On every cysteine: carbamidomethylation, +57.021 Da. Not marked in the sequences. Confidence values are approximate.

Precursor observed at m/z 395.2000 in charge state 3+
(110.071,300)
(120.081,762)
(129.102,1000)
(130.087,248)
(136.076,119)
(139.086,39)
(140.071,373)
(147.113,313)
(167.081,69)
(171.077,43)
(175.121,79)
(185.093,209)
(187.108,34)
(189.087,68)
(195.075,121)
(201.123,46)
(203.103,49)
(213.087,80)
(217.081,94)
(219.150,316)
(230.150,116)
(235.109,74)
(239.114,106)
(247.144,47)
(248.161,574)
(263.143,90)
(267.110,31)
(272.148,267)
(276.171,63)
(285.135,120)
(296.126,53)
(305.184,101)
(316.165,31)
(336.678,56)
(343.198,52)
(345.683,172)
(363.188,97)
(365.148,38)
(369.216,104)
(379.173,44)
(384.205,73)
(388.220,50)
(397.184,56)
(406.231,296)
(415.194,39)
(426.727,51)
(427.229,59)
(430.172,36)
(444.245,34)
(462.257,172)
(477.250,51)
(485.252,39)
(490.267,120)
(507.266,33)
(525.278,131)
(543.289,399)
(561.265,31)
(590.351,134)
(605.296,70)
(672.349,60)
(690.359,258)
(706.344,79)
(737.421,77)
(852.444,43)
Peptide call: ETTDFKVDTK (99%)
Mods: none
Elemental formula: C51H82N12O20
Calculated mass: 1182.5768 Da
Precursor error: +1.1 ppm
Explained intensity: 45%
Backbone bonds with an ion: 8 of 9
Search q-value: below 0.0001
Annotated peaks:
immonium F: 120.08
y1-H2O: 129.10
y1-NH3: 130.09
y1: 147.11
a2: 203.10
b2-H2O: 213.09
y2-H2O: 230.15
y2: 248.16
internal KVD: 343.20
y3: 363.19
y6^2: 369.22
y7^2: 426.73
y4-H2O: 444.25
y4: 462.26
y8^2: 477.25
internal DFKV: 490.27
y5: 590.35
y6: 737.42
y7: 852.44

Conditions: Sample organism: Homo sapiens. Recorded for this sample: material: integrin adhesion complexes from keratinocytes; time: 72 h culture; extract: DTBP-crosslinked integrin adhesion complex isolation, in-gel trypsin digestion. The digesting enzyme was trypsin. Recorded on Q Exactive HF.